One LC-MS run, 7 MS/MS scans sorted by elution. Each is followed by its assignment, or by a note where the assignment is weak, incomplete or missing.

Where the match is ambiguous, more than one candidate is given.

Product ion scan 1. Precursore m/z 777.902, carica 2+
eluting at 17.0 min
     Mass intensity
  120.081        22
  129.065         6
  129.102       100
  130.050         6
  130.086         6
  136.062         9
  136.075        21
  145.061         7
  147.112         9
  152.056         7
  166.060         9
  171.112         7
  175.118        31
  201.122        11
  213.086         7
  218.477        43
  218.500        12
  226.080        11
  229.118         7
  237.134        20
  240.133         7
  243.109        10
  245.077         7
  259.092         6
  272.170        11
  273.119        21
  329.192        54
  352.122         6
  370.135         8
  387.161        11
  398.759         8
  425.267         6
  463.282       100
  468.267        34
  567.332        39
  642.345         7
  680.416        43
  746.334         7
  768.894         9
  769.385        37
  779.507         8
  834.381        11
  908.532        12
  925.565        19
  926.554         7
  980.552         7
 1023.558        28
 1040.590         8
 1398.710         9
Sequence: SGQNQDEVIVRGPR
Posterior probability: 99%
Runners-up: none
Annotated peaks:
145.061	b2
175.118	y1
201.122	int. EV-28
229.118	int. EV
243.109	int. QN
245.077	int. DE
272.170	y2
273.119	b3
329.192	y3
370.135	b4-17
387.161	b4
398.759	y7(2+)
463.282	y8(2+)
468.267	y4-17
567.332	y5-17
680.416	y6-17
768.894	parent-18(2+)
769.385	parent-17(2+)
908.532	y8-17
925.565	y8
1023.558	y9-17
1040.590	y9

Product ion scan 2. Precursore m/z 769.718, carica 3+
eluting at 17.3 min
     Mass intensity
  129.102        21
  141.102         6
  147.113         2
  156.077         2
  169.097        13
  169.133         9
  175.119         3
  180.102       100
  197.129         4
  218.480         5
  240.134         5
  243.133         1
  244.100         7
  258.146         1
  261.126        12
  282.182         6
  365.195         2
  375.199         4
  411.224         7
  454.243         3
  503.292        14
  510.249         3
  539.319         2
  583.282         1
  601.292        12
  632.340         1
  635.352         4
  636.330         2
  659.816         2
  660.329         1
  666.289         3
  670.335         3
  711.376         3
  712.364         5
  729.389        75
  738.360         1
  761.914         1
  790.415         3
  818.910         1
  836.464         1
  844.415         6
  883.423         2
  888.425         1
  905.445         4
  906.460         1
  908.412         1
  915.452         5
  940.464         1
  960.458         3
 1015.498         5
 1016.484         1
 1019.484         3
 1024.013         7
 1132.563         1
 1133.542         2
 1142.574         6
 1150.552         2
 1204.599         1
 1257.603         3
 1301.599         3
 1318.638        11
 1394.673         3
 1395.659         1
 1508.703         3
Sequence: LM(+15.99)PALEKNHDNLADPEAREK
Posterior probability: 99%
Runners-up: none
Annotated peaks:
129.102	y1-18
147.113	y1
197.129	b2-64
258.146	y2-18
261.126	b2
282.182	int. PAL
365.195	y6(2+)
411.224	int. PALE
454.243	int. PEAR
503.292	y4
539.319	int. PALEK
583.282	b10(2+)
632.340	y5
711.376	y6-18
712.364	y6-17
729.389	y6
818.910	y14(2+)
844.415	y7
883.423	y15(2+)
915.452	y8
1015.498	y18-17(2+)
1016.484	b18(2+)
1024.013	y18(2+)
1142.574	y10
1257.603	y11
1394.673	y12
1508.703	y13

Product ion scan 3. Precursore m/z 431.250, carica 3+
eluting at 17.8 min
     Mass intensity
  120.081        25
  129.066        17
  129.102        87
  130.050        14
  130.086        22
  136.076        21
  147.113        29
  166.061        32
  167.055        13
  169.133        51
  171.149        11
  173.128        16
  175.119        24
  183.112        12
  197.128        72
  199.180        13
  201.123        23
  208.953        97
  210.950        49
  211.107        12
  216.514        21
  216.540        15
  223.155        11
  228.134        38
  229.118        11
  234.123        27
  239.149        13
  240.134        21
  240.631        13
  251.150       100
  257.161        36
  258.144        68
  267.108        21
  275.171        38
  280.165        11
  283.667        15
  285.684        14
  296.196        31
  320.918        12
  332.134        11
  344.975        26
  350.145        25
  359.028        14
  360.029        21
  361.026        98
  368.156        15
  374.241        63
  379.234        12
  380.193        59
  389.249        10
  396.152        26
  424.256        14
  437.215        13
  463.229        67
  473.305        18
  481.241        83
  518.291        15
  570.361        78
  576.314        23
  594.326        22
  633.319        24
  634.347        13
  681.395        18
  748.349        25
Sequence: KAFGTMRPKQK
Posterior probability: 25%
Runners-up: KELKAATDFLR (10%)
Annotated peaks for the leading candidate:
120.081	imm. F
129.102	y1-18
130.086	y1-17
147.113	y1
183.112	b2-17
257.161	y2-18
258.144	y2-17
275.171	y2

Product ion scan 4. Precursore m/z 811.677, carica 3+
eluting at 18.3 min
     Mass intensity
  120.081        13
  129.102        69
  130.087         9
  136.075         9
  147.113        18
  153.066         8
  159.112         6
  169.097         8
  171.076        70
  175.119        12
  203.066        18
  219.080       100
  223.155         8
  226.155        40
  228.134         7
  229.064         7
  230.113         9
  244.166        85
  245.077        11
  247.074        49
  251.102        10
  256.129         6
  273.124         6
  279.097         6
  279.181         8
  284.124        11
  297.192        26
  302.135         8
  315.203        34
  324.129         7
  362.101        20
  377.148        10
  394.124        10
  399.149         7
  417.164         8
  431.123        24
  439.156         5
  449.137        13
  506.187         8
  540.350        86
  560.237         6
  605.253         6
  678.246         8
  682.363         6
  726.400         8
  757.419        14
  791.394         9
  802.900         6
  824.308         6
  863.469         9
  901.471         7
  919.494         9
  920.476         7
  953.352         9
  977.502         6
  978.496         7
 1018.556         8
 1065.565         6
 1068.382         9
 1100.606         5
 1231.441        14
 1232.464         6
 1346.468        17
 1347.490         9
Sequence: DMDSVDYDEEQQDHADPKAPK
Posterior probability: 90%
Runners-up: none
Annotated peaks:
129.102	y1-18
130.087	y1-17
136.075	imm. Y
147.113	y1
169.097	int. AP
203.066	int. DS
219.080	a2
226.155	y2-18
229.064	b2-18
244.166	y2
245.077	int. DE
247.074	b2
251.102	int. DY-28
279.097	int. DY
284.124	int. ADP
297.192	y3-18
302.135	int. DSV
315.203	y3
324.129	int. DHA
362.101	b3
394.124	int. DYD
417.164	int. DSVD
431.123	b4-18
439.156	int. DHAD
449.137	b4
540.350	y5
863.469	y8
978.496	y9

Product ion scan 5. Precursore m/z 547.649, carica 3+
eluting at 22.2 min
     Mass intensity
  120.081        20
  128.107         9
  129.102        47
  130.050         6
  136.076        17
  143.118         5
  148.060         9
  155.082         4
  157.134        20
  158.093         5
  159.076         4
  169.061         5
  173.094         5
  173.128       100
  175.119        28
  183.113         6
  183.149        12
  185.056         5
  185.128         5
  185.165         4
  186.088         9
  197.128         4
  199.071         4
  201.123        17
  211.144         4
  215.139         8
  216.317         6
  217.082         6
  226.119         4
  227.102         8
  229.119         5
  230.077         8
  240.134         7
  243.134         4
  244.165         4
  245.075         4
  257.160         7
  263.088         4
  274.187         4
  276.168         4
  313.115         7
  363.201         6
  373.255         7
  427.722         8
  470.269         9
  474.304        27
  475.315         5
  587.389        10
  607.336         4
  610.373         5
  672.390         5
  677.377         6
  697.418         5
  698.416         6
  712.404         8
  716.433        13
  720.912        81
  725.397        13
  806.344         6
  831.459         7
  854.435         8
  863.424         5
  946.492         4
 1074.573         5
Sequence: SIPIRKDDEITVVR
Posterior probability: 99%
Runners-up: none
Annotated peaks:
158.093	y1-17
173.128	a2
175.119	y1
183.113	b2-18
183.149	int. IP-28
197.128	int. IT-18
201.123	b2
211.144	int. IP
215.139	int. IT
217.082	int. DE-28
243.134	int. EI
245.075	int. DE
257.160	y2-17
274.187	y2
373.255	y3
474.304	y4
587.389	y5
607.336	y10-17(2+)
672.390	y11(2+)
698.416	y6-18
712.404	y12-17(2+)
716.433	y6
720.912	y12(2+)
725.397	b13-17(2+)
831.459	y7
946.492	y8
1074.573	y9

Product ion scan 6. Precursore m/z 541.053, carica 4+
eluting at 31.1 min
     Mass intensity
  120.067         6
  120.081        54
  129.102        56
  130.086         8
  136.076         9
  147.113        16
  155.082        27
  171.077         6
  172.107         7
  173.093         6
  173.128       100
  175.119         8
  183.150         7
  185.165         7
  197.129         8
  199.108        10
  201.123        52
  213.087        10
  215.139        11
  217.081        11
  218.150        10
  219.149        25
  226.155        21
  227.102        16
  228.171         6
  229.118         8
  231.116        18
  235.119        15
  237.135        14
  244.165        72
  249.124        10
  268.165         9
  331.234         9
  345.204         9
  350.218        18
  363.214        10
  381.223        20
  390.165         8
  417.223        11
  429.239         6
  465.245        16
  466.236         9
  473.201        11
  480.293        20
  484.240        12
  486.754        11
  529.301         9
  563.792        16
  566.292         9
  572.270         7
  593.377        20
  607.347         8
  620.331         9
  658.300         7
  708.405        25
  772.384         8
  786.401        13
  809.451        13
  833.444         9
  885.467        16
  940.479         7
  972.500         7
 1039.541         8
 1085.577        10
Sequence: IDRTFTVRSLSLLPGNTDR
Posterior probability: 25%
Runners-up: none
Annotated peaks:
120.081	imm. F
175.119	y1
201.123	a2
229.118	b2
235.119	b4-17(2+)
417.223	b7(2+)
486.754	y9(2+)
772.384	y7
833.444	b7
885.467	y8
972.500	y9
1085.577	y10

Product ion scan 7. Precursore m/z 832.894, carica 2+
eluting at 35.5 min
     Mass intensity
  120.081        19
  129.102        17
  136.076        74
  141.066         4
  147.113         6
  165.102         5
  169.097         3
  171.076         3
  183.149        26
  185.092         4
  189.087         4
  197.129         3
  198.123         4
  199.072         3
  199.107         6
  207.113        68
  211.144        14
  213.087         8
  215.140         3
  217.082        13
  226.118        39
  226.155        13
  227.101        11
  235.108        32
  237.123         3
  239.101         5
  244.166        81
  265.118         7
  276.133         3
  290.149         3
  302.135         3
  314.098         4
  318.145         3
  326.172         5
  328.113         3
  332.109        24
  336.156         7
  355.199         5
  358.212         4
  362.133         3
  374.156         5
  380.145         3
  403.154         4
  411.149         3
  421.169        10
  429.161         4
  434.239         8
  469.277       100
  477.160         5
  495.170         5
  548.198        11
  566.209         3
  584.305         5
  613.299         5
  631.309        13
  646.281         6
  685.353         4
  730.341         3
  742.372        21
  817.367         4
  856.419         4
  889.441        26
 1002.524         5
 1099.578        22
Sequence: AYTDDPIFGTDPQPK
Posterior probability: 99%
Runners-up: none
Annotated peaks:
120.081	imm. F
129.102	y1-18
136.076	imm. Y
147.113	y1
183.149	int. PI-28
185.092	int. DP-28
189.087	int. TD-28
198.123	int. PQ-28
199.072	int. TD-18
207.113	a2
211.144	int. PI
213.087	int. DP
217.082	int. TD
226.118	int. PQ
226.155	y2-18
235.108	b2
237.123	int. YT-28
244.166	y2
265.118	int. YT
314.098	int. TDD-18
318.145	b3-18
326.172	int. DPI
328.113	int. DDP
332.109	int. TDD
336.156	b3
355.199	y3-17
358.212	int. PIF
362.133	int. YTD-18
380.145	int. YTD
421.169	int. FGTD
429.161	int. TDDP
469.277	y4
495.170	int. YTDD
548.198	b5-18
566.209	b5
584.305	y5
631.309	int. PIFGTD
685.353	y6
742.372	y7
889.441	y8
1002.524	y9
1099.578	y10

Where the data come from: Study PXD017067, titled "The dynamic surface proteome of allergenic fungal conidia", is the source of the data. The study profiles surface-exposed and secreted proteins of allergenic fungal conidia by trypsin shaving, comparing the Aspergillus fumigatus surface proteome across growth temperatures and germination stages, and extends the comparison to Alternaria alternata, Penicillium rubens and Cladosporium herbarum. Experimental condition: organism: Alternaria alternata; material: resting conidia. Digestion of the proteins employed trypsin. Instrument used: Q Exactive.